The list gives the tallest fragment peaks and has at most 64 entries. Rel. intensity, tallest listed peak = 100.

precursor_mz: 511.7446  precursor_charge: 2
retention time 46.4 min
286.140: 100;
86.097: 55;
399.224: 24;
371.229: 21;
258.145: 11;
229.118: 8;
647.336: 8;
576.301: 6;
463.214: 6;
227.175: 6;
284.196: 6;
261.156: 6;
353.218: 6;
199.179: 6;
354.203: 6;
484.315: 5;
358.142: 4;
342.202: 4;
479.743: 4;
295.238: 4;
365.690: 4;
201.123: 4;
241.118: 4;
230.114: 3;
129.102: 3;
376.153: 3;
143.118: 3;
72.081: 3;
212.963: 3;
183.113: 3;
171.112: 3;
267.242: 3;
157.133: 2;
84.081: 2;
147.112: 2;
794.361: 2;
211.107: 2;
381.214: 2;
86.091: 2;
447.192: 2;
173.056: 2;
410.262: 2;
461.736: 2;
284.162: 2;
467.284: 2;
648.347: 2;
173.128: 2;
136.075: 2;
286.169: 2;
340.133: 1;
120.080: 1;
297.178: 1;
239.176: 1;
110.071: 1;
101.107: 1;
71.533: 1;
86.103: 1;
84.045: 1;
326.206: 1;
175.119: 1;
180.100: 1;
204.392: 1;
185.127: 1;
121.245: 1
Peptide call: (fo)-SIM(ox)ALSDGGK
Estimated confidence: strong, 85%
Chemical formula: C41H71N11O17S
Theoretical neutral mass: 1021.4750 Da
Error: -0.4 ppm
Species: Bos taurus
Residues whose order the peaks leave open: S1-I2, S6-D7
Assignments: [(84.081, "Imm-K-NH3"), (86.097, "Imm-L/I"), (101.107, "Imm-K"), (129.102, "y1-H2O"), (147.112, "y1"), (201.123, "a2"), (211.107, "b2-H2O"), (229.118, "b2"), (261.156, "y3"), (358.142, "b3-H2O"), (376.153, "b3"), (447.192, "b4"), (463.214, "y5"), (479.743, "precursor-CH4SO++"), (576.301, "y6"), (647.336, "y7"), (794.361, "y8")]

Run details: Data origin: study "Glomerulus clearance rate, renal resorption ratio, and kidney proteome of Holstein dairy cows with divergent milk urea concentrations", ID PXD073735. Material from Bos taurus was analysed. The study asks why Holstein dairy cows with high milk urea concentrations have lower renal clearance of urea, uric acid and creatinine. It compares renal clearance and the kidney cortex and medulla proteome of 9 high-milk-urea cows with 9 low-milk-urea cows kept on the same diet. Sample conditions: strain: German Holstein; material: kidney cortex and medulla; medium: total mixed ration, 15% crude protein. Digest: trypsin. Measurements were performed with Q Exactive HF as the instrument.